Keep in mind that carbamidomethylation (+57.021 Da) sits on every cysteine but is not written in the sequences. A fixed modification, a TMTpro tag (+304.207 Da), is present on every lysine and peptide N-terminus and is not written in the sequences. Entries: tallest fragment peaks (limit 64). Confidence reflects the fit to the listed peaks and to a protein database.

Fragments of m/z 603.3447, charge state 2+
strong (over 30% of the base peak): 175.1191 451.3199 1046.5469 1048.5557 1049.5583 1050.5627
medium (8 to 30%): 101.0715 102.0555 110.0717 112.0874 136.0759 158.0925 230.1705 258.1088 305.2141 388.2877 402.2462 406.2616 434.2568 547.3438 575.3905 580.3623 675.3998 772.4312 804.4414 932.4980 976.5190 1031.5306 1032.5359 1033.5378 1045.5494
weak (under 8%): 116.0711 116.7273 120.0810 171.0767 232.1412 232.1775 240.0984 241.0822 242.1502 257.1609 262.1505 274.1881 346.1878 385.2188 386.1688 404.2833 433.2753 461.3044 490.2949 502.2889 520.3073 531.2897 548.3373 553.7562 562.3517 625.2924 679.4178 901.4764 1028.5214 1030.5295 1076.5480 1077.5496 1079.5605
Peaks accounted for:
imm(Q)	101.0715
imm(E)	102.0555
imm(R-NH3)	112.0874
y1-NH3	158.0925
y1	175.1191
y2-NH3	257.1609
y2	274.1881
intact tag	305.2141
y3-NH3	385.2188
internal QEQ	386.1688
y3	402.2462
a1	406.2616
b1	434.2568
y4	531.2897
b2	547.3438
b3	675.3998
y6	772.4312
b4	804.4414
b5	932.4980
Top candidate: ELQEQVR (likely); alternatively EQLEQVR (long shot)
Neutral mass: 1204.675 Da

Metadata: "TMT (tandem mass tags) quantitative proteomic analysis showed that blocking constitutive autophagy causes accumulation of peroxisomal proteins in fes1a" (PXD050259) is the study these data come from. Sample source (organism): Arabidopsis thaliana. Conditions of this sample: material: seedlings; medium: MS solid medium. Peptides were generated by digestion with trypsin. MS2 spectra: HCD, acquired on Q Exactive HF.